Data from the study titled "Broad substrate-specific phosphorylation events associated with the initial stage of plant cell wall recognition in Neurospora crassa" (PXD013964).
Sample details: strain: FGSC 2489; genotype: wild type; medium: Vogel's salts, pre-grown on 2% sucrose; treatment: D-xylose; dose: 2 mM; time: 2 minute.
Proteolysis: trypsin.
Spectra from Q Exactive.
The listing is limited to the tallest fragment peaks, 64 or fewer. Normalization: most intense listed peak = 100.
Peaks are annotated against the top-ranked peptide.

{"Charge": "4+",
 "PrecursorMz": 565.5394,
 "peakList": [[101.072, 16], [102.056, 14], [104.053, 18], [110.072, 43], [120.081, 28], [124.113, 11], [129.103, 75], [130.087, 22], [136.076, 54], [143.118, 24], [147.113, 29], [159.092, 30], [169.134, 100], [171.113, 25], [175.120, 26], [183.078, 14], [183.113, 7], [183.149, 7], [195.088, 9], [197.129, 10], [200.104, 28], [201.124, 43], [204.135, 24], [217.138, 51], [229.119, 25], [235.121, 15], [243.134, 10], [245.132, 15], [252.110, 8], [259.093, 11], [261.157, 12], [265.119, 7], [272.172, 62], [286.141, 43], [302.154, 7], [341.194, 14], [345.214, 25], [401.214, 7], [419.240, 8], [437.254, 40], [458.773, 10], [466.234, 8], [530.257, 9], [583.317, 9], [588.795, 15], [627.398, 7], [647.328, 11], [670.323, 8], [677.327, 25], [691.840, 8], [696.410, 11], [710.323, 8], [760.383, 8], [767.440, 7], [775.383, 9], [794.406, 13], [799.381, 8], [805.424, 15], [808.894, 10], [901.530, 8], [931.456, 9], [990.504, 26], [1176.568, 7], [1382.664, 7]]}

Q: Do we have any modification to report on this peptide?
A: Nope.

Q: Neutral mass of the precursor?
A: 2258.128 Da, calculated as (m/z − 1.00728) × 4.

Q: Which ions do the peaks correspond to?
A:
147.11	y1
345.21	y3
794.41	y7
931.46	y8
466.23	y8²⁺
1382.66	y13
691.84	y13²⁺
760.38	y14²⁺
808.89	y15²⁺
245.13	b2
302.15	b3
530.26	b5
129.10	y1-H2O
130.09	y1-NH3
217.14	a2
252.11	int(HGG)
286.14	int(GLD)
101.07	imm Q
104.05	imm M
110.07	imm H
136.08	imm Y

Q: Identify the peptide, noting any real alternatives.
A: LMGLDLPHGGHLSHGYQTPTK [0.99]